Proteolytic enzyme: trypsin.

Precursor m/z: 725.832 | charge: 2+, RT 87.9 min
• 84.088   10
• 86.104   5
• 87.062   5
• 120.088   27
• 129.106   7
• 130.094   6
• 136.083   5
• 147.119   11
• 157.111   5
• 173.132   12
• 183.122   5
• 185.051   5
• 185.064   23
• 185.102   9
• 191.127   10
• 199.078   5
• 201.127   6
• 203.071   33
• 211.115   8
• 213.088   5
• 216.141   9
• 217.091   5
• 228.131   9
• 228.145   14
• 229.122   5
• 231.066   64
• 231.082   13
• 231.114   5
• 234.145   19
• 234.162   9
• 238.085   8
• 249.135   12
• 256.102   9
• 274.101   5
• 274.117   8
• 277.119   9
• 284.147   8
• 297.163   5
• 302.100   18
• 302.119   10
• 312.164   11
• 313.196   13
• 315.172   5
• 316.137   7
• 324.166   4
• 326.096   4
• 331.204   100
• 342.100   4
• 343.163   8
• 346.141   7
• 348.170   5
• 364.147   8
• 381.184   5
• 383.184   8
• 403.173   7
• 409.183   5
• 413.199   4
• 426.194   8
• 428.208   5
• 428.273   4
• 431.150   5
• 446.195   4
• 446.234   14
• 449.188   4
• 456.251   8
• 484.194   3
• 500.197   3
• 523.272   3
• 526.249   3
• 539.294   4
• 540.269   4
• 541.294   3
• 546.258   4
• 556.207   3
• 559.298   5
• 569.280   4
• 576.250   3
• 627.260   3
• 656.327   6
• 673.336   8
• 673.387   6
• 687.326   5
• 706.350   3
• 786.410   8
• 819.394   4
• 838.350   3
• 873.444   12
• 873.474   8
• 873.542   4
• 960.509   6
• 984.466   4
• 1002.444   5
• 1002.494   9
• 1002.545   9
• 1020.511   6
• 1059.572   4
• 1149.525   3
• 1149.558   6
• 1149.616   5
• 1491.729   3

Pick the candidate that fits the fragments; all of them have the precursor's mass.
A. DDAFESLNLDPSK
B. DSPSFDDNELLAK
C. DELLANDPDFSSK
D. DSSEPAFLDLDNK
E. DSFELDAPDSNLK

Best fit: A

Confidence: high, 99%
Interpreted peaks: {"203.071": "a2", "216.141": "y2-H2O", "231.066": "b2", "234.145": "y2", "274.101": "a3", "302.100": "b3", "313.196": "y3-H2O", "331.204": "y3", "343.163": "NLD internal", "346.141": "FES-H2O internal", "364.147": "FES internal", "413.199": "LDPS internal", "428.208": "y4-H2O", "431.150": "b4-H2O", "446.234": "y4", "456.251": "LNLD internal", "541.294": "y5-H2O", "559.298": "y5", "656.327": "y6-NH3", "673.336": "y6", "786.410": "y7", "873.474": "y8", "984.466": "y9-H2O", "1002.494": "y9", "1149.558": "y10"}